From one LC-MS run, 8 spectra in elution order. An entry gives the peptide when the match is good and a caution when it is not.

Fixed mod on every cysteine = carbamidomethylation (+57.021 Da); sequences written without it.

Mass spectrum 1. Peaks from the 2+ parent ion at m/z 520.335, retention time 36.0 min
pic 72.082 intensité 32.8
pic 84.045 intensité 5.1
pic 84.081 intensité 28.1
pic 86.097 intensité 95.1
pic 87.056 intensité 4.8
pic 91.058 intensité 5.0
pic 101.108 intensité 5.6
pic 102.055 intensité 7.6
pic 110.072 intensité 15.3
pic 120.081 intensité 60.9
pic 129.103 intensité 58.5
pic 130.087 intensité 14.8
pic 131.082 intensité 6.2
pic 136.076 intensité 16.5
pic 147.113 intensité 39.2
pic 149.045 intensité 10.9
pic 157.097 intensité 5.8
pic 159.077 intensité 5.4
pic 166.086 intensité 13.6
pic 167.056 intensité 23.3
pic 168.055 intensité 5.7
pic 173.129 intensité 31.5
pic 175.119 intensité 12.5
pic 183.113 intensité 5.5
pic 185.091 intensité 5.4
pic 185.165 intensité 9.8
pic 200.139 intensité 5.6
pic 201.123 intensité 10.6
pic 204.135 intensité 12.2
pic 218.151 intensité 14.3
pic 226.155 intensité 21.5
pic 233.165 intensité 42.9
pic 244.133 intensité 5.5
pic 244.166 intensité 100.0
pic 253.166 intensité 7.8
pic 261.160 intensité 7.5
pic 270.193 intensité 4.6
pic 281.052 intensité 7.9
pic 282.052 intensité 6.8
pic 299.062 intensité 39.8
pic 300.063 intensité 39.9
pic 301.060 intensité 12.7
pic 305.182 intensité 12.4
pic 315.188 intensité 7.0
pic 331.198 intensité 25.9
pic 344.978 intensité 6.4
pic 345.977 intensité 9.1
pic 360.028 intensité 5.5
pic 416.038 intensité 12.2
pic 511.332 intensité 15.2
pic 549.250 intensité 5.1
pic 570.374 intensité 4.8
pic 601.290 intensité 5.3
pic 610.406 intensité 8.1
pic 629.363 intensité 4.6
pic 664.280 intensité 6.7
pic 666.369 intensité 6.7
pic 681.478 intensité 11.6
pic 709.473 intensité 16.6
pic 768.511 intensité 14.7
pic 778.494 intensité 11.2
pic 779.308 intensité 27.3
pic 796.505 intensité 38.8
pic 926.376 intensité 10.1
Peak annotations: {"y2": 244.17, "imm. L/I": 86.10, "y1-H2O": 129.10, "y1": 147.11, "b8": 796.51, "imm. V": 72.08, "imm. K-NH3": 84.08, "y3": 331.20, "y2-H2O": 226.16, "b7": 709.47, "p-H2O++": 511.33, "y1-NH3": 130.09, "a8": 768.51, "a7": 681.48, "b8-H2O": 778.49, "b6": 610.41, "b2-NH3": 253.17, "imm. K": 101.11, "b2": 270.19}
Plausible peptides: {"IRGIIGVSPK": "high"}
Calculated mass: 1038.6550 Da
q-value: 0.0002
From protein: 60S ribosomal protein L7 (Esi_0103_0025, D8LCF0)
Observed mass: 1038.655 Da
Probable second peptide in the scan: LFDDDETGK [z=2] - y2 204.14, b2 261.16, y3 305.18, y5 549.25, y6 664.28, y7 779.31, y8 926.38

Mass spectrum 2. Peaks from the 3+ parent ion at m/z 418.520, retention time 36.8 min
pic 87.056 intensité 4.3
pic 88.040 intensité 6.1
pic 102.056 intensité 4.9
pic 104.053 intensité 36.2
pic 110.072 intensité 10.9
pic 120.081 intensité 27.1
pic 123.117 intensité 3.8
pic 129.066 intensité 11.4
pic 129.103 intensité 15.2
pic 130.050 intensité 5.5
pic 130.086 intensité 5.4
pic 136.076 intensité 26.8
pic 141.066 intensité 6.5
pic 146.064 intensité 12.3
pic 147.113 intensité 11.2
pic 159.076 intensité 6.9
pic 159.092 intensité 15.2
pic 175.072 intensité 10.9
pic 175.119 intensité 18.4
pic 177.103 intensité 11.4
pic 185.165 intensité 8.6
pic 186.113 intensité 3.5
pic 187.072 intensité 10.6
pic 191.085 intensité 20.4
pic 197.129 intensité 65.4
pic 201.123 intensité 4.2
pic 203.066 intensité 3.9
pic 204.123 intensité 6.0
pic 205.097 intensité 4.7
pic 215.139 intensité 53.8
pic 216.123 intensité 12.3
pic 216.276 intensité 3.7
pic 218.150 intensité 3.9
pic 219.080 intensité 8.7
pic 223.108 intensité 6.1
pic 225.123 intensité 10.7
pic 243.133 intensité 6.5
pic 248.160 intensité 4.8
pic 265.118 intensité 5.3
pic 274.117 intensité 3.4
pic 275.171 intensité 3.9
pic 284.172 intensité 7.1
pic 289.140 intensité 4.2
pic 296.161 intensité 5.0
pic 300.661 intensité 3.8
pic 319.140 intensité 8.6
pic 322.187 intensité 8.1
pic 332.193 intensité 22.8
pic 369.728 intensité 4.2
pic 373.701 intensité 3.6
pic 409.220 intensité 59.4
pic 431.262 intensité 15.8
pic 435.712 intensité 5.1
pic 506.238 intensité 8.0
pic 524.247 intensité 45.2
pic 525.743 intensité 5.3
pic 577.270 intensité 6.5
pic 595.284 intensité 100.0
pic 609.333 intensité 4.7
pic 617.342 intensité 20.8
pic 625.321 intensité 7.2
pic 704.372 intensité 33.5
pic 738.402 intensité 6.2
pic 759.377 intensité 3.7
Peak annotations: {"imm. F": 120.08, "imm. Y": 136.08, "y1-H2O": 129.10, "y1": 147.11, "a2": 175.07, "imm. H": 110.07, "y2": 284.17, "a1": 88.04, "y1-NH3": 130.09, "y7-H2O++": 435.71, "imm. E": 102.06, "imm. N": 87.06, "b2": 203.07, "y6": 759.38}
Plausible peptides: {"DSYENDFVHK": "fairly high"}
Calculated mass: 1252.5360 Da
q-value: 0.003
From protein: 38 kDa ribosome-associated protein (38, D8LDG3)
Observed mass: 1252.538 Da
Probable second peptide in the scan: MSWVGGAK [z=2] - y2 218.15, b2 219.08, y3 275.17, y4 332.19, y5 431.26, y6 617.34, y7 704.37

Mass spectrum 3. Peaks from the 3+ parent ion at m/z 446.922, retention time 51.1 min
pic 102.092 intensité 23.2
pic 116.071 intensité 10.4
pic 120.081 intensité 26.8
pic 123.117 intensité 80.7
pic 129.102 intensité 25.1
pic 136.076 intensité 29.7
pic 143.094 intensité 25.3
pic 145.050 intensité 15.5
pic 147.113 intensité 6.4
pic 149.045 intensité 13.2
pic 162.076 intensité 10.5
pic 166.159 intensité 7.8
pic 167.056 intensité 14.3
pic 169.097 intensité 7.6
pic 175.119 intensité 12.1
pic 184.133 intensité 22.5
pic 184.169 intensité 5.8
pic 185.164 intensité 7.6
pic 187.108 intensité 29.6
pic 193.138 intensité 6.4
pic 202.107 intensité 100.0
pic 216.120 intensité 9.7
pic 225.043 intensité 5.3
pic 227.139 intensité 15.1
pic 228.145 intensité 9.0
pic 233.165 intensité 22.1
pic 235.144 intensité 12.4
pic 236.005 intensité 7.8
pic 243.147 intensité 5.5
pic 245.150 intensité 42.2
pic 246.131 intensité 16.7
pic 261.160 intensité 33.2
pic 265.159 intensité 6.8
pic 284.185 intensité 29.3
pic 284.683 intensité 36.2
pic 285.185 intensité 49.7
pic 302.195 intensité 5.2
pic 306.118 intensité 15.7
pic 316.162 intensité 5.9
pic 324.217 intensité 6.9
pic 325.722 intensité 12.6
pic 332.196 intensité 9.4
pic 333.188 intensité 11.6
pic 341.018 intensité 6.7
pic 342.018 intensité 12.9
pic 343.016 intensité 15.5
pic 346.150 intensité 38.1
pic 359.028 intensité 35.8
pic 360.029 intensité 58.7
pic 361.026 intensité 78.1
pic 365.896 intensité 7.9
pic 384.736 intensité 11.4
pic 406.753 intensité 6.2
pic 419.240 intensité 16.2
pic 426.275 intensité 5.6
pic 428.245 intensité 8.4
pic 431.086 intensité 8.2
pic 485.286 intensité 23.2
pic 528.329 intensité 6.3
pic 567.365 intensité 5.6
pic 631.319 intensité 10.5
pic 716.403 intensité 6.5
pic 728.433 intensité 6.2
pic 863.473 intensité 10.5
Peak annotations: {"b2": 261.16, "imm. F": 120.08, "a2": 233.17, "y1": 175.12, "y3": 333.19, "y8": 863.47, "y2-H2O": 228.15, "y7": 716.40, "y3-NH3": 316.16, "b2-H2O": 243.15}
Plausible peptides: {"LFSKFGNVISAR": "fairly high"}
Calculated mass: 1337.7456 Da
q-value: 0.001
From protein: RRM domain-containing protein (Esi_0079_0044, D7G6S0)
Observed mass: 1337.744 Da

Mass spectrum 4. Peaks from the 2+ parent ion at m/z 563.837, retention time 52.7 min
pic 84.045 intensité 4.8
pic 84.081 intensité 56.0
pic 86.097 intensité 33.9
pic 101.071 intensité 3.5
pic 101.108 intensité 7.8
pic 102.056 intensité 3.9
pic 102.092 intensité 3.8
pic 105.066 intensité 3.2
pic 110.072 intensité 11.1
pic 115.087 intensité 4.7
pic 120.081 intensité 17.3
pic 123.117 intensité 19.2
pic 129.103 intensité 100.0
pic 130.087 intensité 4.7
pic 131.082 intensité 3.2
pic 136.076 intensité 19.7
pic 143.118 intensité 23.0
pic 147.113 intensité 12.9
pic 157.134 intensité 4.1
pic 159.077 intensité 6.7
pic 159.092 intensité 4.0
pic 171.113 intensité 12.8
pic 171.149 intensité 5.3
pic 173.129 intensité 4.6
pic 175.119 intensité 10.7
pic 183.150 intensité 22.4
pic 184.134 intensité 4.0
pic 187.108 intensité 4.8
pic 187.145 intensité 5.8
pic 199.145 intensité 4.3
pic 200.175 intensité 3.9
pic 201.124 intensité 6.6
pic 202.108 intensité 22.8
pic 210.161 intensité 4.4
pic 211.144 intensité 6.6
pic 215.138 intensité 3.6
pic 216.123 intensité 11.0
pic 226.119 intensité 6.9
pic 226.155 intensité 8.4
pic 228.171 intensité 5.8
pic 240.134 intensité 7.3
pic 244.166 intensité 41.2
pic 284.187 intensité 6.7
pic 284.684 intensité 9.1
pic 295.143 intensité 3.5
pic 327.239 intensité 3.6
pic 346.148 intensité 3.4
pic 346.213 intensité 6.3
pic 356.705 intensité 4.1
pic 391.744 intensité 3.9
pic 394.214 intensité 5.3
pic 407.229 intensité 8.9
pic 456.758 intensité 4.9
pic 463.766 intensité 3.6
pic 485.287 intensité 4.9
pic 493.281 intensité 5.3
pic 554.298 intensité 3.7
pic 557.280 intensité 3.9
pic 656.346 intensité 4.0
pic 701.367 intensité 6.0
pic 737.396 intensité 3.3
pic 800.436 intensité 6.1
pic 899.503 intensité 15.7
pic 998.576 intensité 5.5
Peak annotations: {"y1-H2O": 129.10, "imm. K-NH3": 84.08, "y2": 244.17, "imm. Y": 136.08, "imm. F": 120.08, "y7": 899.50, "y1": 147.11, "y3": 407.23, "y2-H2O": 226.16, "a1": 101.11, "b2-NH3": 211.14, "int. VVF": 346.21, "y6": 800.44, "y5": 701.37, "b2": 228.17, "y8": 998.58, "int. VVFF": 493.28, "int. VFF": 394.21, "y1-NH3": 130.09, "b2-H2O": 210.16, "int. VFFY": 557.28, "a2": 200.18, "y4": 554.30, "b3": 327.24}
Plausible peptides: {"KVVVFFYPK": "high"}
Calculated mass: 1125.6587 Da
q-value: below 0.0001
From protein: thioredoxin-dependent peroxiredoxin (Esi_0254_0022, D8LJF6)
Observed mass: 1125.659 Da

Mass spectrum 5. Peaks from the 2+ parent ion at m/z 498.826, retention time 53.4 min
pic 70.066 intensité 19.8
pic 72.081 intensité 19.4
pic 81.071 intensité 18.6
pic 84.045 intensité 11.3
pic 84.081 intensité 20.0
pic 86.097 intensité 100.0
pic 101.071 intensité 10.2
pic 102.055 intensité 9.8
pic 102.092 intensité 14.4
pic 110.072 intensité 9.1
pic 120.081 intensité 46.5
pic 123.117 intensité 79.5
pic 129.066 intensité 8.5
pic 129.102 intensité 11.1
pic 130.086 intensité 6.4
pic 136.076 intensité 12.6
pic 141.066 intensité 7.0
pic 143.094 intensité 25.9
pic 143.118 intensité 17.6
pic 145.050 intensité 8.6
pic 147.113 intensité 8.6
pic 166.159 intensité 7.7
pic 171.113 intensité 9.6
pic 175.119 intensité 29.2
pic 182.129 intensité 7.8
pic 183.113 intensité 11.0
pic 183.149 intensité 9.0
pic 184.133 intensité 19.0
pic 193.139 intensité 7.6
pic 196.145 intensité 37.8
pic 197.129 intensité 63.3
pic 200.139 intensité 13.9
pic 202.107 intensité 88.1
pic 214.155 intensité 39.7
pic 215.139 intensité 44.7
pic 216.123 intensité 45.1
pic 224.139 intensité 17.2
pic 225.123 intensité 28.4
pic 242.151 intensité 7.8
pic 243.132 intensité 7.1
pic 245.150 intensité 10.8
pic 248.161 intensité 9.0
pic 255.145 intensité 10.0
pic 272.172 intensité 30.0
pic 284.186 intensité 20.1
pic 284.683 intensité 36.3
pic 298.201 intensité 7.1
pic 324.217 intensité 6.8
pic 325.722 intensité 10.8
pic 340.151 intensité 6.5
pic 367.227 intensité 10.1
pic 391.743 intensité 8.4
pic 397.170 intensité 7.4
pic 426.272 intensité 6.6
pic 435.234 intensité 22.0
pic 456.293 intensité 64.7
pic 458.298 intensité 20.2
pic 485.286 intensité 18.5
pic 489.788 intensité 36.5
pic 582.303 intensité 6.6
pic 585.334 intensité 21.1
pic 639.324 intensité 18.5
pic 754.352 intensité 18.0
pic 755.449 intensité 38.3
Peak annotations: {"imm. L/I": 86.10, "y4": 458.30, "imm. K-NH3": 84.08, "imm. P": 70.07, "imm. V": 72.08, "a2": 200.14, "imm. Q-NH3": 84.05, "y1-H2O": 129.10, "a1": 101.07, "y2": 248.16, "y1": 147.11, "y1-NH3": 130.09}
Plausible peptides: {"QVVIVPITK": "fairly high"}
Calculated mass: 995.6379 Da
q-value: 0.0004
From protein: Prolyl-tRNA synthetase (Esi_0274_0019, D7FUP3)
Observed mass: 995.637 Da
Probable second peptide in the scan: ELDGFYPR [z=2] - y1 175.12, b2 243.13, y2 272.17, y3 435.23, y4 582.30, y5 639.32, y6 754.35

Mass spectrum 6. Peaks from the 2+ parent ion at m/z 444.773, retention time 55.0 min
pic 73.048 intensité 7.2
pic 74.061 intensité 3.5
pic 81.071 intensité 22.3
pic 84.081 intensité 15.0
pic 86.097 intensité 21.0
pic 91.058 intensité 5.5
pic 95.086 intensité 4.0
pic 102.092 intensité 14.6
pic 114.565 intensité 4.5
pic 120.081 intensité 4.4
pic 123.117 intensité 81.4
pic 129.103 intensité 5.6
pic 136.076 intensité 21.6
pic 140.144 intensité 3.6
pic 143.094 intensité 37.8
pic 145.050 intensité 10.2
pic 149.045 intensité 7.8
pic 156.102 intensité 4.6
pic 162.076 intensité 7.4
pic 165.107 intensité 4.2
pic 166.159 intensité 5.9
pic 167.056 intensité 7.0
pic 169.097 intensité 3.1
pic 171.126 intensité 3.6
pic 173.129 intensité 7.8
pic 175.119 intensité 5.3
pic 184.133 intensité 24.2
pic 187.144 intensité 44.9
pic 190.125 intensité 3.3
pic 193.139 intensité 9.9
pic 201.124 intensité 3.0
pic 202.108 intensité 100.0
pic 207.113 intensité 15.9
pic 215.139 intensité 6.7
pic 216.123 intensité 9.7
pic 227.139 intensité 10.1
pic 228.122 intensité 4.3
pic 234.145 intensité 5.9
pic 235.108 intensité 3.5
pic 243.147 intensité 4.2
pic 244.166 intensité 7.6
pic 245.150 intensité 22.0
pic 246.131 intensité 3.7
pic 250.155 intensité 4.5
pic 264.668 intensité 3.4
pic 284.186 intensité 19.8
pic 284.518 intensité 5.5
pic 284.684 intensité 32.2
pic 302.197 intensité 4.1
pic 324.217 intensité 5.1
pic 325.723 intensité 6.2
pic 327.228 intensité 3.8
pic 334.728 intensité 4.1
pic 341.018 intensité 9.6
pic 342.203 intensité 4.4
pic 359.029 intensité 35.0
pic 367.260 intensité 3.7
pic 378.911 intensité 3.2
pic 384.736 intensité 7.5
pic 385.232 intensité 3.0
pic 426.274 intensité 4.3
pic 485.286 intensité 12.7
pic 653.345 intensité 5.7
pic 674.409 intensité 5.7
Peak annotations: {"a2": 187.14, "imm. L/I": 86.10, "imm. K-NH3": 84.08, "b2": 215.14, "y2": 234.15, "y6": 674.41, "y1-H2O": 129.10, "a1": 74.06}
Plausible peptides: {"TIIDIVSK": "medium"}
Observed mass: 887.531 Da

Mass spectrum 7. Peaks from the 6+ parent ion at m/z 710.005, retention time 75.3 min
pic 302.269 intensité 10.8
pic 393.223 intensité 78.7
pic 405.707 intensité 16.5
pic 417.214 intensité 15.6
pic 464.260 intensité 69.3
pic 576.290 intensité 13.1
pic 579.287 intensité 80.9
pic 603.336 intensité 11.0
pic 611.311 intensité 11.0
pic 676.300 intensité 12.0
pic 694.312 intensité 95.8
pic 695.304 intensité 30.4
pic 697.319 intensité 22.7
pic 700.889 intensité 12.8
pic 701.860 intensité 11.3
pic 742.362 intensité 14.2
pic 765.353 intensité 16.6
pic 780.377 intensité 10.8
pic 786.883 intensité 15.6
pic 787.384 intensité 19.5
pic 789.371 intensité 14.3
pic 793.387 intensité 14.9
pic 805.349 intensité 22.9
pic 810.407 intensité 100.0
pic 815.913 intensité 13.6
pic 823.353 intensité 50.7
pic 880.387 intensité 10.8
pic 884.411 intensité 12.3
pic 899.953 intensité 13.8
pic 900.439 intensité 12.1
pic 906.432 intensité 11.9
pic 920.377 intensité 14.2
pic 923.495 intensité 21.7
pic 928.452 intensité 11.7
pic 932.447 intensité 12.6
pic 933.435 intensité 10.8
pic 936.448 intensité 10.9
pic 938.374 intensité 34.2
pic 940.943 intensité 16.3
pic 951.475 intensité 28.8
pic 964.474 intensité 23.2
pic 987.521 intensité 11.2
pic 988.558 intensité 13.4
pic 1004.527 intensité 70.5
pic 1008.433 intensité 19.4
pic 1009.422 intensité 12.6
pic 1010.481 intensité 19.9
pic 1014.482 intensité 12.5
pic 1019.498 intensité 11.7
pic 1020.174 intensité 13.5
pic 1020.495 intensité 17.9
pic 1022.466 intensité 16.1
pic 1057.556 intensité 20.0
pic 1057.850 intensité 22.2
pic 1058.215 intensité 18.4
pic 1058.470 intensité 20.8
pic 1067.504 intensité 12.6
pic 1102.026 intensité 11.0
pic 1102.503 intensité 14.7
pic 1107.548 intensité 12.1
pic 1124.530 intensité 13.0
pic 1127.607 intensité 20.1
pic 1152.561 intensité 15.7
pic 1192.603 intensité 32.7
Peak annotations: {"b7": 810.41, "y6": 694.31, "y5": 579.29, "y3": 393.22, "y4": 464.26, "y7": 823.35, "y8": 938.37, "y7-H2O": 805.35, "b8": 923.50, "b7++": 405.71, "b16++": 940.94, "b17++": 1022.47, "b10": 1152.56, "b7-NH3": 793.39, "y8-H2O": 920.38, "y6-H2O": 676.30}
Plausible peptides: {"INDRPVDINDYEDLHAYPIKKPDSVFDFDEDDAFAR": "fairly high"}
Calculated mass: 4253.9818 Da
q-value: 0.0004
From protein: Lipoxygenase (LOX1, D7G112)
Observed mass: 4253.986 Da

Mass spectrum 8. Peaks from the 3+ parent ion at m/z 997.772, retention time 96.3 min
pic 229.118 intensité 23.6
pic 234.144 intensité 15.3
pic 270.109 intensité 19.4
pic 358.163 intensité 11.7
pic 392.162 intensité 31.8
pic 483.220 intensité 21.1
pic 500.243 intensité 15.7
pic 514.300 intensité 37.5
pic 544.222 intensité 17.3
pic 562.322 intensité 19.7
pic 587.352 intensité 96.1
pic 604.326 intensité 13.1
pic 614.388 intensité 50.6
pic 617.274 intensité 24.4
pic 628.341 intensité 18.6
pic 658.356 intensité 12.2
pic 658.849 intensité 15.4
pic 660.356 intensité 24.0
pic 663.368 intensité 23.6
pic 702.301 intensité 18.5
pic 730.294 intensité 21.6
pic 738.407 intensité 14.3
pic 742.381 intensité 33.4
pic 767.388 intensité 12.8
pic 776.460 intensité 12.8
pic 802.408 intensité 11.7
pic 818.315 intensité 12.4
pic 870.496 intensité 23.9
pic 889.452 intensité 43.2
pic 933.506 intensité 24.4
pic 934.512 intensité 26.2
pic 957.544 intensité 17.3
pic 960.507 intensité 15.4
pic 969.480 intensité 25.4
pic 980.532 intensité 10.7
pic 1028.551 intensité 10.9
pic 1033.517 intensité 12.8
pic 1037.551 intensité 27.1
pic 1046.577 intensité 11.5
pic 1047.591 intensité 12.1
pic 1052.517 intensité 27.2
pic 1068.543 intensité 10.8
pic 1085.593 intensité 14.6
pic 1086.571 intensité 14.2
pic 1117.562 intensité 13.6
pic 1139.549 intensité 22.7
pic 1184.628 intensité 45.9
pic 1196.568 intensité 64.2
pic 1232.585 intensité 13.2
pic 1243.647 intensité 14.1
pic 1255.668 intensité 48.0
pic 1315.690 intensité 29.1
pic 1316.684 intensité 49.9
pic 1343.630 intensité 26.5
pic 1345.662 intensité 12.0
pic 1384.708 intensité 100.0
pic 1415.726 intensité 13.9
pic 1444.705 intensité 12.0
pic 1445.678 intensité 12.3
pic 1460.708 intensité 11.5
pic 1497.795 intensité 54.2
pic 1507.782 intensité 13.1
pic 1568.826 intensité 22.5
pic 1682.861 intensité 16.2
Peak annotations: {"y10": 1196.57, "y7": 889.45, "y4": 514.30, "y6": 742.38, "y8": 1052.52, "y11": 1343.63, "b2": 229.12, "y9": 1139.55, "b6": 730.29, "y5": 628.34, "b5": 544.22, "y12": 1444.71, "b3": 358.16}
Plausible peptides: {"VEEADWPDSLEEM[Oxidation]TFGSYFNNPIER": "high"}
Calculated mass: 2990.2916 Da
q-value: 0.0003
From protein: Uncharacterized protein (Esi_0061_0046, D8LQX8)
Observed mass: 2990.294 Da

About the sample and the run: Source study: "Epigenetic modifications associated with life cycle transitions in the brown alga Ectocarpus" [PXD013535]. The origin of the sample is Ectocarpus siliculosus. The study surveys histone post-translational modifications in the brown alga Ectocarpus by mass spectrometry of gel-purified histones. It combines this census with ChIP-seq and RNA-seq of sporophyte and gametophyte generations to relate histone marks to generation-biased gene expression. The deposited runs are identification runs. Conditions of this sample: strain: Ec32; material: histones from isolated nuclei; extract: acid-extracted histones, SDS-PAGE gel band, protease digest. The digest was prepared with trypsin. Precursors were fragmented using HCD; instrument: Q Exactive HF-X.